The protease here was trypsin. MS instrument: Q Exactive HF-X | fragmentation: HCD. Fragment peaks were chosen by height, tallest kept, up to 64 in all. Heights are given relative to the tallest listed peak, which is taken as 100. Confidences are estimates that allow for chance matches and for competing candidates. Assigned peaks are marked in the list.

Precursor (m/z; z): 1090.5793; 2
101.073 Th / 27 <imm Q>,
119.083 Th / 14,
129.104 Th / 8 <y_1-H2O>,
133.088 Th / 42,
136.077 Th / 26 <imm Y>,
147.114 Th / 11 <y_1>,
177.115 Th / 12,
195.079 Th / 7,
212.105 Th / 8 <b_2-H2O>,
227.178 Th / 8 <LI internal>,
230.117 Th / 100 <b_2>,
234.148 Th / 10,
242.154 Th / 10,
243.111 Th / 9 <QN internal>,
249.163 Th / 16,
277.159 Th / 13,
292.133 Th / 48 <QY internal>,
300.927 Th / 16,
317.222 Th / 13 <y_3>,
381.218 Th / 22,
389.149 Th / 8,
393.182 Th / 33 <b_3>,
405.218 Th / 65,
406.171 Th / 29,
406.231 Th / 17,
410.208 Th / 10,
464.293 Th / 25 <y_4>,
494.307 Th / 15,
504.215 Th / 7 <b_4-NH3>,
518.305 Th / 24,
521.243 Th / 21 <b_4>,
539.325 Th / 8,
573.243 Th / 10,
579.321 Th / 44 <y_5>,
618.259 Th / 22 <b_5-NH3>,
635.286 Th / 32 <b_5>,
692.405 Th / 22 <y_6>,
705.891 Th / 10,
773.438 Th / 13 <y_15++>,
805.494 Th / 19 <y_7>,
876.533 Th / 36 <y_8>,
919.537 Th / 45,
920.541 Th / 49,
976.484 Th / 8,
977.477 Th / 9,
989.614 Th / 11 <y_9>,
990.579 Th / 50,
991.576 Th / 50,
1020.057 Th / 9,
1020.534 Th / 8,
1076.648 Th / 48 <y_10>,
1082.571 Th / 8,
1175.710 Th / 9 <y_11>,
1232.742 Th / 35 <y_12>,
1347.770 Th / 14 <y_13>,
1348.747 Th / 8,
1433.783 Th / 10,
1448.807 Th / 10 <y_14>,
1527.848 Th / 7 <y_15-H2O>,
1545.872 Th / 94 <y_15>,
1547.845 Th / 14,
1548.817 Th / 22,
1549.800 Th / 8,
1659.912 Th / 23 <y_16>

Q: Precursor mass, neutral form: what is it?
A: The neutral mass is 2179.144 Da, from (m/z − 1.00728) × 2.

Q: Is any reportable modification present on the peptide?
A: No, there is none to report.

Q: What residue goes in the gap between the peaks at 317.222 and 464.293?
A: A difference of 147.071 is observed; it matches phenylalanine (F), residue mass 147.068.

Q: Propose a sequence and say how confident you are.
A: {"TQYQNPTDGVSIALIDFGLK": "almost certain, 99%"}
Looks chimeric with: LYQLLDDDLVAPNTLIFSK/2 at m/z 1089.60, with y_2 234.148, b_2 277.159, y_3 381.218, b_3 405.218, y_4 494.307, b_4 518.305, y_8 919.537, y_9 990.579